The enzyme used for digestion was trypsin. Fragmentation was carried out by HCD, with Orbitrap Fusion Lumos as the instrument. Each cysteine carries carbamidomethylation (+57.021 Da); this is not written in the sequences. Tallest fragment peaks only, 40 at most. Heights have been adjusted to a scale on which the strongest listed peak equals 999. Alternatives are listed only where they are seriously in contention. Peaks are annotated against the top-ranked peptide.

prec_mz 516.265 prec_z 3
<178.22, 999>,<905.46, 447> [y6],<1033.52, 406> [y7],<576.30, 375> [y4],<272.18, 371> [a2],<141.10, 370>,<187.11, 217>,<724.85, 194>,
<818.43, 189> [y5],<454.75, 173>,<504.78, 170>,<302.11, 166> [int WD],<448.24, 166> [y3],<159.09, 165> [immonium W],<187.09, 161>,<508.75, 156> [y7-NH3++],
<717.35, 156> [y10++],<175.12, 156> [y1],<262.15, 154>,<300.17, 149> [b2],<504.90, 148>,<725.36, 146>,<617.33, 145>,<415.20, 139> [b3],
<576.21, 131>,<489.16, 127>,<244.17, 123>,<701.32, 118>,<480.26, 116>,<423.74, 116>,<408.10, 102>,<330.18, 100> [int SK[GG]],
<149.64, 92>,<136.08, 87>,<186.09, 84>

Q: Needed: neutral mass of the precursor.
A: Applying (m/z − 1.00728) × 3 yields 1545.773 Da.

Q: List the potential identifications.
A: LWDVQSK[GG]QCIR
Chance of being right: 99%
Lower-ranked matches: n/a

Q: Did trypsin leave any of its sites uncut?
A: None present.

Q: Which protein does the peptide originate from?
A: WD repeat-containing protein 18 (WDR18, Q9BV38), residues 295 to 305.